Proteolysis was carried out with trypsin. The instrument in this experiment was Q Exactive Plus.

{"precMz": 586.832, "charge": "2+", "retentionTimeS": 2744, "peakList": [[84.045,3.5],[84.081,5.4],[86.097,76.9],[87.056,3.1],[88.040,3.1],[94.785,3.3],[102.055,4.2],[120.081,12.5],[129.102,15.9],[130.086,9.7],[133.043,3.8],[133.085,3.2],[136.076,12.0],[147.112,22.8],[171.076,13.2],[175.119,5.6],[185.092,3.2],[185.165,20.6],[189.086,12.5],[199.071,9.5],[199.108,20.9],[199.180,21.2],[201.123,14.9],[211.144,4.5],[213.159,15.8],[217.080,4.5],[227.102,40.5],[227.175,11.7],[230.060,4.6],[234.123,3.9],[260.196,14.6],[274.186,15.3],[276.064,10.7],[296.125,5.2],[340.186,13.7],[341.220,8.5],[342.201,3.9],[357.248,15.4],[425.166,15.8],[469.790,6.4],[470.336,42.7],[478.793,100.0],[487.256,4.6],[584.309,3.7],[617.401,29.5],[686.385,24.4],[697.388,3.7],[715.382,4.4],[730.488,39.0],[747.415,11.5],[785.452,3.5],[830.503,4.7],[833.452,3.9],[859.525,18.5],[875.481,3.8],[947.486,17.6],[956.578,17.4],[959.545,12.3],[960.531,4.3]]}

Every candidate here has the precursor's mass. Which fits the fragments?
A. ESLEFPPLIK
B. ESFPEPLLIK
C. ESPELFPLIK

The peptide is ESPELFPLIK (C).

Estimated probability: 99%
Assigned peaks:
478.793	y8^2+
86.097	imm(L/I)
470.336	y4
227.102	internal-PE
730.488	y6
617.401	y5
147.112	y1
199.108	internal-PE-CO
859.525	y7
956.578	y8
129.102	y1-H2O
425.166	b4-H2O
260.196	y2
340.186	internal-PEL
120.081	imm(F)
189.086	a2
130.086	y1-NH3
199.071	b2-H2O
469.790	y8-H2O^2+
84.081	imm(K-NH3)
296.125	b3-H2O
487.256	internal-PELF
217.080	b2
211.144	internal-PL
102.055	a1
697.388	internal-PELFPL
584.309	internal-PELFP
84.045	imm(E-H2O)
185.092	internal-SP
Probable co-eluting peptide: LLNFPSLDVR/2 at m/z 587.33, with y1 175.119, b2 227.175, y2 274.186, b3 341.220, y6 686.385, b7 785.452, y7 833.452, y8 947.486